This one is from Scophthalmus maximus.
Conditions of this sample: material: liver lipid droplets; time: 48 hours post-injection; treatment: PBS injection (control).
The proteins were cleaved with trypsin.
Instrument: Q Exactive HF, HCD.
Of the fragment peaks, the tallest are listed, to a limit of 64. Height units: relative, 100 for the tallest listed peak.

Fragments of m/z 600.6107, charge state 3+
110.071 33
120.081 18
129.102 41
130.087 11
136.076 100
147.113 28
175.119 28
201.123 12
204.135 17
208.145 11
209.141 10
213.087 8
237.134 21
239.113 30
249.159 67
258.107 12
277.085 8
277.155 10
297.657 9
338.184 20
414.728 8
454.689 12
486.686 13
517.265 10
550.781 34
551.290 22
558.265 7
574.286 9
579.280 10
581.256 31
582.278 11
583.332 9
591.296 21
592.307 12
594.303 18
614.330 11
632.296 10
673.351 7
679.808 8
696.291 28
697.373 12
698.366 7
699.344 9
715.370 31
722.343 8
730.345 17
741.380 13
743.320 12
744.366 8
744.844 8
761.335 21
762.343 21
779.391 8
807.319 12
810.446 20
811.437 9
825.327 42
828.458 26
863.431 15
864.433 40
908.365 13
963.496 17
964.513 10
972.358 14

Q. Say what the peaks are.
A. y1 +K at 147.113; y2 +G at 204.135; y5 +TM[Oxidation]E at 581.256; y6 +D at 696.291; y7 +E at 825.327; y8 +M[Oxidation] at 972.358; y8²⁺ at 486.686; y13²⁺ at 762.343; b2 +YI at 277.155; b5 +THV at 614.330; b6 +T at 715.370; b7 +L at 828.458; b7²⁺ at 414.728; y1-H2O at 129.102; y1-NH3 at 130.087; y5-CH4SO at 517.265; y7-CH4SO at 761.335; y7-H2O at 807.319; y8-CH4SO at 908.365; y8-CH4SO²⁺ at 454.689; y13-CH4SO²⁺ at 730.345; b6-H2O at 697.373; b7-H2O at 810.446; a2 at 249.159; p-CH4SO³⁺ at 579.280; VT internal at 201.123; HV-CO internal at 209.141; HV internal at 237.134; TH internal at 239.113; M[Oxidation]E internal at 277.085; THV internal at 338.184; Imm-H at 110.071; Imm-Y at 136.076

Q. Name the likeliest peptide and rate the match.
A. {"YITHVTLM[Oxidation]EDTM[Oxidation]EGK": "near certain"}

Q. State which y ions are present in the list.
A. y1, y2, y5, y6, y7, y8 and y13.

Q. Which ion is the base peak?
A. m/z 136.076 = Imm-Y; the immonium ion of tyrosine.

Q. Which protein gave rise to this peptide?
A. protein S-acyltransferase (F2P81_010846, A0A6A4T706), residues 154 to 168 (other genes whose proteins hold it: 1).